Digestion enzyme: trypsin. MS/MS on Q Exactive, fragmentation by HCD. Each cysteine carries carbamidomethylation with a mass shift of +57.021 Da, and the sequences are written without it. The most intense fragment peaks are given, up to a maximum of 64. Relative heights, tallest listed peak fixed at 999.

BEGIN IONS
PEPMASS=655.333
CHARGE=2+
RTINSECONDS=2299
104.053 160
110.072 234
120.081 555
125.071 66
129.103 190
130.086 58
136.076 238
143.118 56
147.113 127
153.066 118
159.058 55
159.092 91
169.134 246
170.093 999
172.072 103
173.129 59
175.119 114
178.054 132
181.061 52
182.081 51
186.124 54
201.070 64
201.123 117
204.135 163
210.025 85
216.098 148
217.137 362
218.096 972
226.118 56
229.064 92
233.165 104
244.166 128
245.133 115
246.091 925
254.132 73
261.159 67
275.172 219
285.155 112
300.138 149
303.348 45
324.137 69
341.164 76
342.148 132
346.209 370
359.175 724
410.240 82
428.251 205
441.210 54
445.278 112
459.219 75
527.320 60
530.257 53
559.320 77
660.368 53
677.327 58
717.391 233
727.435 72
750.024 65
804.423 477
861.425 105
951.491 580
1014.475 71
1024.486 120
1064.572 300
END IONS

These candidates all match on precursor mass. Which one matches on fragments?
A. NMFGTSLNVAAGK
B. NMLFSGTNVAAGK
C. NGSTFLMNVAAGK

NMLFSGTNVAAGK, labeled B.

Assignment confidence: near certain
Peak labels: 147.113 [y1], 204.135 [y2], 275.172 [y3], 346.209 [y4], 445.278 [y5], 559.320 [y6], 660.368 [y7], 717.391 [y8], 804.423 [y9], 951.491 [y10], 1064.572 [y11], 246.091 [b2], 359.175 [b3], 129.103 [y1-H2O], 130.086 [y1-NH3], 186.124 [y2-H2O], 428.251 [y5-NH3], 229.064 [b2-NH3], 341.164 [b3-H2O], 342.148 [b3-NH3], 218.096 [a2], 216.098 [int TN], 217.137 [int ML-CO], 233.165 [int LF-CO], 245.133 [int ML], 261.159 [int LF], 285.155 [int NVA], 104.053 [M immonium], 120.081 [F immonium]